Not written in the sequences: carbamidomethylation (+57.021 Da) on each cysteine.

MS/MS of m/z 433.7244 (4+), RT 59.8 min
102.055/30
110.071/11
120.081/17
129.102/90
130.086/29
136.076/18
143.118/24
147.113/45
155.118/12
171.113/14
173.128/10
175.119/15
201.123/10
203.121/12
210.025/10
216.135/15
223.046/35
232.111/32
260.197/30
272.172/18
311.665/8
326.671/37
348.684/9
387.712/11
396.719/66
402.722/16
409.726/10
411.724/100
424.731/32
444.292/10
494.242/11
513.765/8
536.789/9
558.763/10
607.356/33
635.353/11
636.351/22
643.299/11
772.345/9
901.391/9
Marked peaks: y1+ at 147.113, y2+ at 260.197, b2+ at 216.135, b8++ at 494.242, b9++ at 558.763, y1-H2O+ at 129.102, y1-NH3+ at 130.086, immonium E at 102.055
Putative peptide: SKEEIRDEEENIIK (fairly high)
Modified residues: none
Theoretical neutral mass: 1730.8687 Da
Mass error: -0.1 ppm
Explained intensity: 29%
Backbone bonds with an ion: 5 of 13
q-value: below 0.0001
Species: Mus musculus
Measured neutral mass: 1730.868 Da
Order not fixed by the main ion series: S1-K2, E3-E8, E10-I12

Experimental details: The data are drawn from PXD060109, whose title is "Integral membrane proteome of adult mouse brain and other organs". The specimen is from Mus musculus. Sample conditions: genotype: wild type; material: spleen; extract: integral membrane fraction (carbonate-extracted); time: adult. Peptides were generated by digestion with trypsin.